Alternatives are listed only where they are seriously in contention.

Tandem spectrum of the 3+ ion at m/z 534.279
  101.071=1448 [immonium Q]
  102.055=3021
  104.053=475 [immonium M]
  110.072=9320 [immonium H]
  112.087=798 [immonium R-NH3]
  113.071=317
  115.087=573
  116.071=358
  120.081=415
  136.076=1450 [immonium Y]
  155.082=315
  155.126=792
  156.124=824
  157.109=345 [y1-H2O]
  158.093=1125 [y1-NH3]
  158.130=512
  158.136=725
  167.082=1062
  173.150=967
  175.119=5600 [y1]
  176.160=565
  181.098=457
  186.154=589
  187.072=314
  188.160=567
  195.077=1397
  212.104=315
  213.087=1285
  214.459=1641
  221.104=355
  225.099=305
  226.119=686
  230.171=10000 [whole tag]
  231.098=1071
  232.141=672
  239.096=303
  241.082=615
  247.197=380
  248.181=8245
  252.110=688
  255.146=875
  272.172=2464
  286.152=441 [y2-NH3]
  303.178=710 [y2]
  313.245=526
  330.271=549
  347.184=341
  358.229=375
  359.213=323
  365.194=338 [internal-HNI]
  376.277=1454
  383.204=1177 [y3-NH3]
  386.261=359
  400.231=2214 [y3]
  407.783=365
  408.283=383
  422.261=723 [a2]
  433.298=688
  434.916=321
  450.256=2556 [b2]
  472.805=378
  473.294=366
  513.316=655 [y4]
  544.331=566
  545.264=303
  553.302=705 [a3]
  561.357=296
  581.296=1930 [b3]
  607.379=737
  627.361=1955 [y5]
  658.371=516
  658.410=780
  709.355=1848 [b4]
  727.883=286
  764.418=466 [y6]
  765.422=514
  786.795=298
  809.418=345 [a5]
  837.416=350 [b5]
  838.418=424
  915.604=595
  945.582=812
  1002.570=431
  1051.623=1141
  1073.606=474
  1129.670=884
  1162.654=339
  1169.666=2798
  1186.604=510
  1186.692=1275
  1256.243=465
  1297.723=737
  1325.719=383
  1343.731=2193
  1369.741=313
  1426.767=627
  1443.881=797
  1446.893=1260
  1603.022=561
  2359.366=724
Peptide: (+229.16)-GYMQQHNIPQR (very high, 99%)
Modifications: a TMT 6/10/11-plex tag on the N-terminus
Calculated mass: 1599.8143 Da
Explained intensity: 43%
Taxon: Homo sapiens
Precursor neutral mass: 1599.815 Da
Residues whose order the peaks leave open: G1-Y2

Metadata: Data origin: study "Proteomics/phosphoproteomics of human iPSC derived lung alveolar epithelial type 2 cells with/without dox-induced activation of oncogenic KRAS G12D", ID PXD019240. Source species: Homo sapiens. Sample conditions: strain: iPSC line with NKX2-1 GFP and SFTPC tdTomato reporters; material: iPSC-derived alveolar epithelial type 2 cells; genotype: doxycycline-inducible KRAS G12D in AAVS1; extract: whole proteome; tmt mix: doxycycline vs vehicle. Peptides were produced with trypsin as the protease. The data come from Q Exactive HF-X. Processing: isotope clusters collapsed and converted to charge 1; other peaks left as measured.